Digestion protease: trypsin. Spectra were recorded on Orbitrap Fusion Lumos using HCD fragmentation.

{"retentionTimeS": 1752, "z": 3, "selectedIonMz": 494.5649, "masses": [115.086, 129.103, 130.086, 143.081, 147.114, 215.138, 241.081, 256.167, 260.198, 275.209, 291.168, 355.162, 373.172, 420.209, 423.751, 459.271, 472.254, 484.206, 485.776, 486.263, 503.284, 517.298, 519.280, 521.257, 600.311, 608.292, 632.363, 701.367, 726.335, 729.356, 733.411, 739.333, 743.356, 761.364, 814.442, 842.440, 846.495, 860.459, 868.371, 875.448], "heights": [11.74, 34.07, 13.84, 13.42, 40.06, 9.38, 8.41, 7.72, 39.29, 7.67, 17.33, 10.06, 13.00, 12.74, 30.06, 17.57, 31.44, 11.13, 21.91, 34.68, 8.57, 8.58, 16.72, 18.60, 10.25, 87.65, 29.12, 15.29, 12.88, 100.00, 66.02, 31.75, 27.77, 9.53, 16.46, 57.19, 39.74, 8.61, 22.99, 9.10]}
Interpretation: DKELQEMSTEGSK
Confidence: 99%
Mods: none; Elemental formula: C59H100N16O26S; Error: +0.9 ppm; Intensity explained: 38%; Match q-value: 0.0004; Measured neutral mass: 1480.673 Da; Residues whose order the peaks leave open: D1-E3, G11-S12
Fragment ions: y1-18 at 129.103 | y1-17 at 130.086 | y1 at 147.114 | y3 at 291.168 | b3-18 at 355.162 | b3 at 373.172 | y4 at 420.209 | b4 at 486.263 | y5 at 521.257 | y6 at 608.292 | b6-17 at 726.335 | y7 at 739.333 | b6 at 743.356 | y8 at 868.371